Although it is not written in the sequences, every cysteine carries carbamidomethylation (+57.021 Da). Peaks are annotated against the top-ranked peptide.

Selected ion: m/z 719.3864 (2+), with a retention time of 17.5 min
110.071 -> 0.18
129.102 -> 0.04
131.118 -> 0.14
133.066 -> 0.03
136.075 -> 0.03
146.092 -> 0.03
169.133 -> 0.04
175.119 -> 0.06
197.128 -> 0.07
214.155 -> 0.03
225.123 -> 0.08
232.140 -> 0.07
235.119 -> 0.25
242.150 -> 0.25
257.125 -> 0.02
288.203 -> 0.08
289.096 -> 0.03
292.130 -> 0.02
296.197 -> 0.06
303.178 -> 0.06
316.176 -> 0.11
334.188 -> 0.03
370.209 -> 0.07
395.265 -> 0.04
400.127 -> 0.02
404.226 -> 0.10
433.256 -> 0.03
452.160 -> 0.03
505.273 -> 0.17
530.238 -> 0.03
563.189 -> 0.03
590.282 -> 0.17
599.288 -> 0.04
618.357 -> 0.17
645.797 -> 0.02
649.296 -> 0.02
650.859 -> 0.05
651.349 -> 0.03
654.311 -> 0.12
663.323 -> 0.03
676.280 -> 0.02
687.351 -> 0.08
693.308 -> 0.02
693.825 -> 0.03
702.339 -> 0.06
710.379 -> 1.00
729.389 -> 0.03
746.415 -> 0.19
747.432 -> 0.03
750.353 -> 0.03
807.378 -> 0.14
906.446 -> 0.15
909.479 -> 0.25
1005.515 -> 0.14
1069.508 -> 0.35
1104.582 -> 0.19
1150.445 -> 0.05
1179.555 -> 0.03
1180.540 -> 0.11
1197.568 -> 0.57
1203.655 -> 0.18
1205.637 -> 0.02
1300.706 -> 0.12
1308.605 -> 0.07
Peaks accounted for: immonium H at 110.071, int(PV-28) at 169.133, y1 at 175.119, int(PV) at 197.128, b2 at 235.119, int(PVV) at 296.197, y2 at 303.178, b3-18 at 316.176, b3 at 334.188, int(PVVV) at 395.265, b4 at 433.256, y12^2 at 650.859, y5 at 663.323, precursor-18^2 at 710.379, y6 at 750.353, y7 at 807.378, y8 at 906.446, y9 at 1005.515, y10 at 1104.582, y11 at 1203.655, y12 at 1300.706
Call: HPVVVVGSSCLQR (secure)
Error: +1.7 ppm
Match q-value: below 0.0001
Order not fixed by the main ion series: S9-L11
Probably co-isolated: LQQCYQLTTAGR (2+, m/z 719.85): y2 at 232.140, b2 at 242.150, b3 at 370.209, y4 at 404.226, y5 at 505.273, b4 at 530.238, y6 at 618.357, b5 at 693.308, y7 at 746.415, y8 at 909.479, y9 at 1069.508, y10 at 1197.568

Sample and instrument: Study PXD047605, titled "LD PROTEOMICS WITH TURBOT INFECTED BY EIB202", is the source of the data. The sample derives from Scophthalmus maximus. Conditions of this sample: material: liver lipid droplets; time: 48 hours post-injection; treatment: PBS injection (control). Enzyme used for proteolysis: trypsin. Fragmentation was carried out by HCD, with Q Exactive HF as the instrument.